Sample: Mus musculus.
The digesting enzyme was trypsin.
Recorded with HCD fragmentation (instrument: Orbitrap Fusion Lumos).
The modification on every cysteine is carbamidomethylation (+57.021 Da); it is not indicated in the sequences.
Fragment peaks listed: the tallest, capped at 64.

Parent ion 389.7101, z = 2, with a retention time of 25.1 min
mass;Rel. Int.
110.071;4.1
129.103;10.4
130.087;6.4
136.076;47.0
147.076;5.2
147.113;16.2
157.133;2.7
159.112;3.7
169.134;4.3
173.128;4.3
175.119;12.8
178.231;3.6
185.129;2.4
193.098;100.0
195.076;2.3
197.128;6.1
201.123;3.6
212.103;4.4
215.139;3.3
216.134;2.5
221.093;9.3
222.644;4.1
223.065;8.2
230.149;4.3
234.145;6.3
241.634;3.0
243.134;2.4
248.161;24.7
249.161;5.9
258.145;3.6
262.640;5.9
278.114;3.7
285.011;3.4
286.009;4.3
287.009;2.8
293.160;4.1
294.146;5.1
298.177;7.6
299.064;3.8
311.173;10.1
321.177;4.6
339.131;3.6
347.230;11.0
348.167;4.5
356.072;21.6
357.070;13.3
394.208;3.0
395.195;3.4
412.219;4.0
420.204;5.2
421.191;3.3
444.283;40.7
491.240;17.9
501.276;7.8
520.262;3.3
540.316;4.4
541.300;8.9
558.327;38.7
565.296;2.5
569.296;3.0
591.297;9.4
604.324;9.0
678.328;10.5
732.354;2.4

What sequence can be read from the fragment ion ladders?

The 2+ precursor ion, m/z 389.7101, has neutral mass 777.406 Da.

y ions, from the C-terminus, starting at water plus a proton (19.018):
y1 147.113: +128.095 = K
y2 248.161: +101.048 = T
y3 347.230: +99.069 = V
y4 444.283: +97.053 = P
y5 558.327: +114.044 = N
Remaining mass between the last y ion and MH+: 220.09 = a mass that would fit G + Y

Sequence with mass gaps: [220.09 Da]NPVTK.

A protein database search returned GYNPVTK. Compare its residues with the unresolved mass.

GY accounts for the 220.09 gap (calc. 220.085).
Whole peptide: calculated 777.402 Da, measured 777.406.

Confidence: confident, 98%
Identified fragments:
mz,ion
129.10,y1-18
130.09,y1-17
136.08,imm(Y)
147.11,y1
169.13,PV-28 internal
173.13,VT-28 internal
193.10,a2
197.13,PV internal
201.12,VT internal
212.10,NP internal
221.09,b2
222.64,y4(2+)
230.15,y2-18
248.16,y2
278.11,YN internal
298.18,PVT internal
311.17,NPV internal
347.23,y3
412.22,NPVT internal
444.28,y4
540.32,y5-18
541.30,y5-17
558.33,y5